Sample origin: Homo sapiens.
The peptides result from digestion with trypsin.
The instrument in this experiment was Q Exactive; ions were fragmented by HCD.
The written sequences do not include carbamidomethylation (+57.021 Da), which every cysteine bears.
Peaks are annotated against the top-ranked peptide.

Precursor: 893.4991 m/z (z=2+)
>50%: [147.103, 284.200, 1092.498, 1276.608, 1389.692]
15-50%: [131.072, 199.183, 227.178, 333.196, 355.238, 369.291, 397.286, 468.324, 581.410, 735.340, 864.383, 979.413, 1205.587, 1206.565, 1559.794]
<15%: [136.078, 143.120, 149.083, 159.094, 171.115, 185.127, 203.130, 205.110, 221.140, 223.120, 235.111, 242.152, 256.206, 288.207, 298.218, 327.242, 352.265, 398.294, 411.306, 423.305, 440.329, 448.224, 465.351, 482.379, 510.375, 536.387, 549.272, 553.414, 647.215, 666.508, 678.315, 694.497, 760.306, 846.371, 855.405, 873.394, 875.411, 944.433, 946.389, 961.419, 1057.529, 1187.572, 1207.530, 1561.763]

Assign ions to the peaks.
333.196 -> y2, 448.224 -> y3, 549.272 -> y4, 678.315 -> y5, 735.340 -> y6, 864.383 -> y7, 979.413 -> y8, 1092.498 -> y9, 1205.587 -> y10, 227.178 -> b2, 284.200 -> b3, 397.286 -> b4, 510.375 -> b5, 581.410 -> b6, 694.497 -> b7, 846.371 -> y7-H2O, 1187.572 -> y10-H2O, 199.183 -> a2, 256.206 -> a3, 369.291 -> a4, 482.379 -> a5, 553.414 -> a6, 143.120 -> internal LG-CO, 171.115 -> internal LG, 298.218 -> internal ILA, 355.238 -> internal GILA, 159.094 -> W immonium

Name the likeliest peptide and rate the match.
ILGILALIDEGETDWK [almost certain, 99%]

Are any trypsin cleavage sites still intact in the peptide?
Missed sites: 0.

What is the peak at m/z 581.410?
Peak m/z 581.410 -> b6: the first 6 residues (ILGILA), charge 1+.

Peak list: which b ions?
b2, b3, b4, b5, b6 and b7.